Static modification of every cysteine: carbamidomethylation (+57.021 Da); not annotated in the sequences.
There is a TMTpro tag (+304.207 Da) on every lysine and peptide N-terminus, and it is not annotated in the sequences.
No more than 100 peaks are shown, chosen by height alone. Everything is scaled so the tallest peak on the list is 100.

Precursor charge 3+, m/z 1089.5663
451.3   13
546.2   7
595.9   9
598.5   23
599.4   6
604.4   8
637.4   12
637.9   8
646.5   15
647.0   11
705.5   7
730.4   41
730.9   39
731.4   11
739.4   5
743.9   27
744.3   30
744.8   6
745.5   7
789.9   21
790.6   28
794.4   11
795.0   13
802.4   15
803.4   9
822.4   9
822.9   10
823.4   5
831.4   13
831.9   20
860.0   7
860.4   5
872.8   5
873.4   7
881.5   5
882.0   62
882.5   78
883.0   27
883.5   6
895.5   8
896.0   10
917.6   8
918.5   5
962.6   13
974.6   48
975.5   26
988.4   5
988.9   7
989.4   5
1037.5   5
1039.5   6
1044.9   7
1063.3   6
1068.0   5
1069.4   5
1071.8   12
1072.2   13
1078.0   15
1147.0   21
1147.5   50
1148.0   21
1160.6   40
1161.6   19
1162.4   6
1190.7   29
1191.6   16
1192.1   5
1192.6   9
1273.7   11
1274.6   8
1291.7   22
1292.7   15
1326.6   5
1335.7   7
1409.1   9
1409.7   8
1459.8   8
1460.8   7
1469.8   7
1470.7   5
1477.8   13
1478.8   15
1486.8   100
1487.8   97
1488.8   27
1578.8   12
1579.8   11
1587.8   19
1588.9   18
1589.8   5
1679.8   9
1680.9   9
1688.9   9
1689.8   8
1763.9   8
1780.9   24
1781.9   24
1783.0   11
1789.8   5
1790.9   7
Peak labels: 451.3 is y1, 598.5 is y2, 802.4 is y4, 917.6 is y5, 974.6 is y6, 1160.6 is y7, 1486.8 is y10, 744.3 is y10^2, 1587.8 is y11, 794.4 is y11^2, 1688.9 is y12, 1789.8 is y13, 895.5 is y13^2, 988.4 is y14^2, 1039.5 is y15^2, 604.4 is b3, 705.5 is b4, 962.6 is b7, 1190.7 is b9, 1291.7 is b10, 1477.8 is b11, 1578.8 is b12, 789.9 is b12^2, 1679.8 is b13, 1780.9 is b14, 1147.5 is b18^2, 1469.8 is y10-17, 1273.7 is b10-18, 1459.8 is b11-18, 882.5 is b14-18^2, 831.4 is b6-18 or b13-18^2, 599.4 is y2 isotope, 803.4 is y4 isotope, 918.5 is y5 isotope, 975.5 is y6 isotope, 1161.6 is y7 isotope, 1191.6 is b9 isotope, 1274.6 is b10-18 isotope, 1292.7 is b10 isotope, 1460.8 is b11-18 isotope, 1470.7 is y10-17 isotope, 1478.8 is b11 isotope, 1487.8 is y10 isotope, 1579.8 is b12 isotope, 1588.9 is y11 isotope, 1680.9 is b13 isotope, 1689.8 is y12 isotope, 1781.9 is b14 isotope, 1790.9 is y13 isotope
Best candidate: DAITSGLEVTWTTTPTQWGN(+0.98)GFFK [0.98]
Error: -0.7 ppm; Share of listed intensity explained: 60%; From protein: Catalase-peroxidase (katG, A0A291Q0V3); Organism: Streptomyces formicae; Observed mass: 3265.677 Da

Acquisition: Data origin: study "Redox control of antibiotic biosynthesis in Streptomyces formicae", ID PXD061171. This sample is of Streptomyces formicae origin. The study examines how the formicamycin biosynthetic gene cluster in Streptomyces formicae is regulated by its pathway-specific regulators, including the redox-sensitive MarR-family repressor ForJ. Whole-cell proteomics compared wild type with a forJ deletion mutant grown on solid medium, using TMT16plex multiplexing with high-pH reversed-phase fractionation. Recorded for this sample: material: whole-cell biomass; medium: SFM agar; time: 5 days growth. Enzyme used for proteolysis: trypsin. Acquired on Orbitrap Eclipse with CID. Expect fragment mass errors of up to 0.5 m/z.